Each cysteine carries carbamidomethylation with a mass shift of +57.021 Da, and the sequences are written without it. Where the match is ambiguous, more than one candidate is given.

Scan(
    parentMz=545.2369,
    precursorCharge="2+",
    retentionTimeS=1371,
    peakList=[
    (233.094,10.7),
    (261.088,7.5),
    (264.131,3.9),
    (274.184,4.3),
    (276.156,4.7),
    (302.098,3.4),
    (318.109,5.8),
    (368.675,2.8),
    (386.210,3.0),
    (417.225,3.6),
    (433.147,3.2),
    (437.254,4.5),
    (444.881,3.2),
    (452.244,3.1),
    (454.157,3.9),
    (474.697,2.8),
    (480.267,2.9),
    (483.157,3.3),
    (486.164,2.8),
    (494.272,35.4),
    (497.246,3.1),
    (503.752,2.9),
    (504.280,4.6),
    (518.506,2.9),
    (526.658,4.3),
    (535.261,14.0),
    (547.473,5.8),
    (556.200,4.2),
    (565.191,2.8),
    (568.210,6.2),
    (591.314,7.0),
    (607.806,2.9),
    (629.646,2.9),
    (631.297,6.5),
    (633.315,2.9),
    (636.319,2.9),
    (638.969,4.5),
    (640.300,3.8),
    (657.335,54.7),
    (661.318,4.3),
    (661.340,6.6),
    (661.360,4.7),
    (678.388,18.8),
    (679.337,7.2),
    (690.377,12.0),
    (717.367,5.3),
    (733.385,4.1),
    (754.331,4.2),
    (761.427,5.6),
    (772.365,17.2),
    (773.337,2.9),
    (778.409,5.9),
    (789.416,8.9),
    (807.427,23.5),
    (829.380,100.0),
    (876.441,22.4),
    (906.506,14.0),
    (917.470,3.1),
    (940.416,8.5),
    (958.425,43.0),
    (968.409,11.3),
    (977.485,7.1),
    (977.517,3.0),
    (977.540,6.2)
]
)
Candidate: MEGDYGYVR
Confidence: 99%
Next best: none in contention
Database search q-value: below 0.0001
Protein's organism: Caulobacter vibrioides
Observed mass: 1088.459 Da
Order not shown by the fragments: V8-R9
Annotated peaks: 233.094 (a2), 261.088 (b2), 274.184 (y2), 302.098 (internal-EGD), 318.109 (b3), 433.147 (b4), 437.254 (y3), 494.272 (y4), 640.300 (y5-NH3), 657.335 (y5), 772.365 (y6), 829.380 (y7), 940.416 (y8-H2O), 958.425 (y8)
Another precursor seems to contribute: LTDAVSVETR/2 at m/z 545.79, with 504.280 (y4), 690.377 (y6), 876.441 (y8), 977.485 (y9)

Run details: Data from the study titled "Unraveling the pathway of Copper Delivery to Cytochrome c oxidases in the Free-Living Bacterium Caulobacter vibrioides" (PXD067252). The material is from Caulobacter vibrioides NA1000. The sample: strain: NA1000; material: whole cells. The protease used was trypsin. Source instrument: timsTOF Pro.